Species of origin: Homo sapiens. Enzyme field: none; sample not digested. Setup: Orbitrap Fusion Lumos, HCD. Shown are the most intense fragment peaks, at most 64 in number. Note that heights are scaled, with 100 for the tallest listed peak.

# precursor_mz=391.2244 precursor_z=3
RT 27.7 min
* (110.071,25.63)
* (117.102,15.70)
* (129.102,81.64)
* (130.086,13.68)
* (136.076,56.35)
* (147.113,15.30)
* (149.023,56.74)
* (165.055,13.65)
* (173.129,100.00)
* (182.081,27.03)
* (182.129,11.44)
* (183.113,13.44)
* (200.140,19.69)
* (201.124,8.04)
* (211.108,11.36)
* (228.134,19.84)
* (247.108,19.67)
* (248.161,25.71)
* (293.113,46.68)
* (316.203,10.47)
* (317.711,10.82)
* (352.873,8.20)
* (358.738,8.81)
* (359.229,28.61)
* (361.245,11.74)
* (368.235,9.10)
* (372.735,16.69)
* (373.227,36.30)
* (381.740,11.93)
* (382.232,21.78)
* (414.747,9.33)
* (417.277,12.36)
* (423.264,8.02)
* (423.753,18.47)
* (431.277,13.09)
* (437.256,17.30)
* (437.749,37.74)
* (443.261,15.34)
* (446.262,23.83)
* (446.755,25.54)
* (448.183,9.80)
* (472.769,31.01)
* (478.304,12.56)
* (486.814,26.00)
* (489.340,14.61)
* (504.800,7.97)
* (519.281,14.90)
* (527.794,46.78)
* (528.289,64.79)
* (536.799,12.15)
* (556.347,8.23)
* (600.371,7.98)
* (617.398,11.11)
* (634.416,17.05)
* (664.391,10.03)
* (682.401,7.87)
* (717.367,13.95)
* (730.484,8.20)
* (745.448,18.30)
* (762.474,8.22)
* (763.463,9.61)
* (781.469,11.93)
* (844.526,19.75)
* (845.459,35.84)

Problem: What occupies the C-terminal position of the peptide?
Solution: Y (tyrosine).

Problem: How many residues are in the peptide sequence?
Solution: A total of 9 residues.

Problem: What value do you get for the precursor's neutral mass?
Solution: By the relation M = (m/z − 1.00728) × 3, M is 1170.651 Da.

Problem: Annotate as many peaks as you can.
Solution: y1 182.081, y3 448.183, y5 717.367, y6 845.459, y7^2 472.769, y8^2 536.799, b2 228.134, b7^2 431.277, y2-H2O 293.113, y8-H2O^2 527.794, y8-NH3^2 528.289, b2-NH3 211.108, a2 200.140, imm H 110.071, imm Y 136.076

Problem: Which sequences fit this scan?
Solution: {"VQVKRIHEY": 0.99}

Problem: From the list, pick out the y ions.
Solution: y1, y3, y5, y6, y7 and y8.

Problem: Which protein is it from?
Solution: Glycogen phosphorylase, liver form (PYGL, P06737), residues 566 to 574 (not unique: other genes encoding it, 1).

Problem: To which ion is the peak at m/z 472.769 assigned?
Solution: m/z 472.769 = y7^2; the last 7 residues (VKRIHEY), charge 2+.

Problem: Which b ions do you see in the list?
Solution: b2 and b7.